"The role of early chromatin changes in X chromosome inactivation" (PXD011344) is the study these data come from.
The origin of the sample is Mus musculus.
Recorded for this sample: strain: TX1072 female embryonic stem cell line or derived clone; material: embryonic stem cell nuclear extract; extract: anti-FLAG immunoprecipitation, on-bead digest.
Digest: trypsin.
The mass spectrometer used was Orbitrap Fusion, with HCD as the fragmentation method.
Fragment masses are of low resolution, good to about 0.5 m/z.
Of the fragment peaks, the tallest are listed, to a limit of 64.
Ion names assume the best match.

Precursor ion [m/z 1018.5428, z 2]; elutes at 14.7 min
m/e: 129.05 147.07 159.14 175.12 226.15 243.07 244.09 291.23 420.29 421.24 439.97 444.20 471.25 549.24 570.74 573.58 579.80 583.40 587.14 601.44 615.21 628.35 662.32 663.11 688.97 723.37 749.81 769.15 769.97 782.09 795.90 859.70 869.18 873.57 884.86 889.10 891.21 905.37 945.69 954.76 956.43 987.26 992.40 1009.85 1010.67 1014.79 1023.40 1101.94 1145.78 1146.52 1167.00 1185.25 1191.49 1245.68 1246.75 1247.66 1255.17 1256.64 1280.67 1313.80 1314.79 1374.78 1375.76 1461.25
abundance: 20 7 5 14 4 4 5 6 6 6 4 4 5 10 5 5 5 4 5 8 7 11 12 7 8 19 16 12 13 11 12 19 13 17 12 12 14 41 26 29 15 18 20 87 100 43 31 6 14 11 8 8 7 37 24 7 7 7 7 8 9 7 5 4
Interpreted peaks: y1-H2O at 129.05, y1 at 147.07, a3 at 243.07, y3 at 291.23, y4 at 420.29, y5 at 549.24, y6 at 662.32, b7 at 723.37, y8-H2O or b16(2+) at 873.57, b18(2+) at 945.69, precursor-H2O(2+) at 1009.85, b11 at 1145.78, y12 at 1313.80, b13 at 1374.78, b13 M+1 at 1375.76
Proposed peptides:
- GGREHGEPLVITKIEEGSK, 90%
Modified residues: none
Matched intensity: 27%
Bonds covered: 7 of 18
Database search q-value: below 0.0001
Source protein: Protein Shroom2 (Shroom2, A2ALU4)
Location: 43-61